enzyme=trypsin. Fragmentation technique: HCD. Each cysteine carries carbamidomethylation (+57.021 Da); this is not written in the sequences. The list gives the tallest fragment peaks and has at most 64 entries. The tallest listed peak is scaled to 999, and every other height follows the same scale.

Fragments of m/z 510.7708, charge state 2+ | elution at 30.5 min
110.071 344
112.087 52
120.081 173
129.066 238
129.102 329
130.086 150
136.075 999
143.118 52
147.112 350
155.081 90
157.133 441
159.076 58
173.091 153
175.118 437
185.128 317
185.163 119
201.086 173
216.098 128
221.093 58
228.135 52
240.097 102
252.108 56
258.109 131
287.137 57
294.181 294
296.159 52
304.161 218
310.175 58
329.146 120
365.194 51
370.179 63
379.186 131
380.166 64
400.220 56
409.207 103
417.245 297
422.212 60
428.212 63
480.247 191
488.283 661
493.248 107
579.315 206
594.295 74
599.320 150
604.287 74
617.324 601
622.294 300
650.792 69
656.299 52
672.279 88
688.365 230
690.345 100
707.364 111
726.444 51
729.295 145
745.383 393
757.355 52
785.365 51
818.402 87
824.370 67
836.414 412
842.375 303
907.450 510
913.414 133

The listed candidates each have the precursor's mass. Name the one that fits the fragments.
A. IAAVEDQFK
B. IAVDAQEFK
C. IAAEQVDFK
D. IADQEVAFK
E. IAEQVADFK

Answer: E, IAEQVADFK. Totals of matched b and y ions: 5 for A, 5 for B, 6 for C, 6 for D and 8 for E.

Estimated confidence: very high, 99%
Fragment annotation: F immonium (120.081); y1-H2O+ (129.102); y1-NH3+ (130.086); y1+ (147.112); a2+ (157.133); b2+ (185.128); y2+ (294.181); b3-H2O+ (296.159); int(AEQ) (329.146); y3+ (409.207); int(AEQV) (428.212); y4+ (480.247); y5+ (579.315); y6-NH3+ (690.345); y7-H2O+ (818.402); y7+ (836.414); y8+ (907.450)